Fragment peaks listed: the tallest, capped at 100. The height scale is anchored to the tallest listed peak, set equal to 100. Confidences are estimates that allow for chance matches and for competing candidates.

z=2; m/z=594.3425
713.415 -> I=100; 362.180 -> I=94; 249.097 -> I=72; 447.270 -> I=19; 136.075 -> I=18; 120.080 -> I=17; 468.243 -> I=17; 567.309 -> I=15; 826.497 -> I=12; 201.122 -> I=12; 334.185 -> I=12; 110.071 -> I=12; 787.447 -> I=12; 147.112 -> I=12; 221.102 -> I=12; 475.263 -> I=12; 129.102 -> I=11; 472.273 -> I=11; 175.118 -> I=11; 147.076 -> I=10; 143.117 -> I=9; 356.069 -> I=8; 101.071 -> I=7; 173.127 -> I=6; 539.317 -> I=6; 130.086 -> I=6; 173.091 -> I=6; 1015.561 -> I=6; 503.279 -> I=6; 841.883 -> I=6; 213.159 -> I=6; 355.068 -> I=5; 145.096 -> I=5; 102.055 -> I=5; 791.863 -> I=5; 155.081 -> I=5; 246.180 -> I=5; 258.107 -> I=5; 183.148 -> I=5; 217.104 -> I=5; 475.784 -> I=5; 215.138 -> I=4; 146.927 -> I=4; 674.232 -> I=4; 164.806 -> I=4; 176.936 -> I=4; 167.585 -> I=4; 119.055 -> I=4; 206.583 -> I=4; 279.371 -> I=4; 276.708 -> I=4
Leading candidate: [Gln->pyro-Glu]-QHLIPLEQVK
Probability correct: 99%
Monoisotopic mass: 1186.6710 Da
Precursor mass error: -0.5 ppm
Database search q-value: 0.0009
Explained peaks: y6 (713.415), b3 (362.180), b2 (249.097), a4 (447.270), int. PLEQ (468.243), int. PLEQV (567.309), y7 (826.497), a3 (334.185), immonium H (110.071), y1 (147.112), a2 (221.102), b4 (475.263), y1-H2O (129.102), immonium Q (101.071), y1-NH3 (130.086), y4 (503.279), immonium E (102.055), y2 (246.180), int. EQ (258.107)

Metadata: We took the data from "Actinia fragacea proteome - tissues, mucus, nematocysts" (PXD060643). Sample source (organism): Actinia fragacea. The digesting enzyme was trypsin. Measurements were performed with Q Exactive HF as the instrument.